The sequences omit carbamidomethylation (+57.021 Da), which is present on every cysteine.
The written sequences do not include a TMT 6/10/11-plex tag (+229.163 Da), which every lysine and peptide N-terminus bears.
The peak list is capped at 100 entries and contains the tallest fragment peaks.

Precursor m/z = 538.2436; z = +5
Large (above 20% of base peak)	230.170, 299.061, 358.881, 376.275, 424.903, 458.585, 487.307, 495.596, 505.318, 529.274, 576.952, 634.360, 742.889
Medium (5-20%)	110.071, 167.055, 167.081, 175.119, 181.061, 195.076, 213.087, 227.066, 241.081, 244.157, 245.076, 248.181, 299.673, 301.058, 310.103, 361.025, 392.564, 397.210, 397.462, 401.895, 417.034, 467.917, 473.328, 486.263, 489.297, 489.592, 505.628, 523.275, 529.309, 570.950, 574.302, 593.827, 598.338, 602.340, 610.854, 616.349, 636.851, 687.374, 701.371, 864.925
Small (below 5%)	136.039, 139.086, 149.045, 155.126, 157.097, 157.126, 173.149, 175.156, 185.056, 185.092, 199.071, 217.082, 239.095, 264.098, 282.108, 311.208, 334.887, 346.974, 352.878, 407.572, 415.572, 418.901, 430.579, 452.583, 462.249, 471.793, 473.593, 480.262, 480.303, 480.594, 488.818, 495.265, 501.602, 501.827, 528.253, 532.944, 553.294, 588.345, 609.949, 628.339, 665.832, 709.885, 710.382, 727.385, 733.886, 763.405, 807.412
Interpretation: KRSEDES[+79.9663]ET[+79.9663]EDEEEK
Confidence in the match: 99%
PTMs: phosphorylation on S7 and phosphorylation on T9 | Chemical formula: C95[13C]12H176N23[15N]3O49P2 | Theoretical neutral mass: 2686.1868 Da | Cleavages seen: 7 of 14 | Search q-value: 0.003 | Source protein: DNA replication licensing factor MCM3 (MCM3, P25205) | Protein positions: 666-680 | Neutral mass: 2686.182 Da | Stretches of unproven order: K1-E4, S7-D11
Marked peaks:
376.275  y1
505.318  y2
358.881  b5^3
230.170  whole tag
487.307  y2-H2O
634.360  y3
636.851  b7-H3PO4^2
701.371  b8-H3PO4^2
602.340  b6^2
401.895  b6^3
529.309  b5-NH3^2
244.157  y2-H2O^2
616.349  y3-H2O
593.827  b6-NH3^2
480.303  b4^2
763.405  y4
471.793  b4-NH3^2

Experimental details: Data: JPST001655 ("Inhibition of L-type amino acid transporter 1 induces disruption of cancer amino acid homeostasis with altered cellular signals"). The sample under study is from Homo sapiens. Recorded for this sample: material: biliary tract cancer cells; strain: KKU-100; time: 15 min; extract: Fe(III)-IMAC phosphopeptide enrichment. Digested with trypsin. Mass spectrometer: Q Exactive.